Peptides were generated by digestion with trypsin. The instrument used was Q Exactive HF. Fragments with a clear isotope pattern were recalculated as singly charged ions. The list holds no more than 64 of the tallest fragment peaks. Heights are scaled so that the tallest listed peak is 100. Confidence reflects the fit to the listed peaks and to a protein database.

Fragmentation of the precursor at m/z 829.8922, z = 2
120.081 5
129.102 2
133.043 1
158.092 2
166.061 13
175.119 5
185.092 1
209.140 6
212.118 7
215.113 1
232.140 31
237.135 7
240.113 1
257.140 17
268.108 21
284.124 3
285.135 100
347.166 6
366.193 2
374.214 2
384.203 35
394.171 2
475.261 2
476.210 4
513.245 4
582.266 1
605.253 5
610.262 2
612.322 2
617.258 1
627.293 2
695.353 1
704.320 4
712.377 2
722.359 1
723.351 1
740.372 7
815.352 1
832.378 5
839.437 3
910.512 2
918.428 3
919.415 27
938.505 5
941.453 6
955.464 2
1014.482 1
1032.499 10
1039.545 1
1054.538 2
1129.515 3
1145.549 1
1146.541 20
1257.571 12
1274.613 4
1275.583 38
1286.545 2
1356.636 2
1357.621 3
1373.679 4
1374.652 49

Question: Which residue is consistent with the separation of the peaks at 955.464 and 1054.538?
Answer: The gap is 99.074, which matches valine (V), residue mass 99.068.

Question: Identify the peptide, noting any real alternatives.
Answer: FHVQ[+0.9840]NLSQVEQ[+0.9840]DGR, probability 99%

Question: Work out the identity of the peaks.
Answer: y1 at 175.119; y2 at 232.140; y3 at 347.166; y4 at 476.210; y5 at 605.253; y6 at 704.320; y7 at 832.378; y8 at 919.415; y9 at 1032.499; y10 at 1146.541; y11 at 1275.583; y12 at 1374.652; b2 at 285.135; b3 at 384.203; b4 at 513.245; b5 at 627.293; b6 at 740.372; b8 at 955.464; b9 at 1054.538; y1-NH3 at 158.092; y2-NH3 at 215.113; y7-NH3 at 815.352; y9-H2O at 1014.482; y10-NH3 at 1129.515; y11-H2O at 1257.571; y12-H2O at 1356.636; y12-NH3 at 1357.621; b3-H2O at 366.193; b5-NH3 at 610.262; b6-H2O at 722.359; b6-NH3 at 723.351; a2 at 257.140; a6 at 712.377; internal HV-CO at 209.140; internal HV at 237.135; Imm-F at 120.081

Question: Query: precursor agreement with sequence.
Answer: Calculation gives m/z 829.8921, hence an error of +0.1 ppm.

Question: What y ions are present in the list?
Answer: y1, y2, y3, y4, y5, y6, y7, y8, y9, y10, y11 and y12.

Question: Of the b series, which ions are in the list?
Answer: b2, b3, b4, b5, b6, b8 and b9.

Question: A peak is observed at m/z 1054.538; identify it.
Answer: The peak at m/z 1054.538 is the ion b9, which here means the first 9 residues (FHVQNLSQV), charge 1+.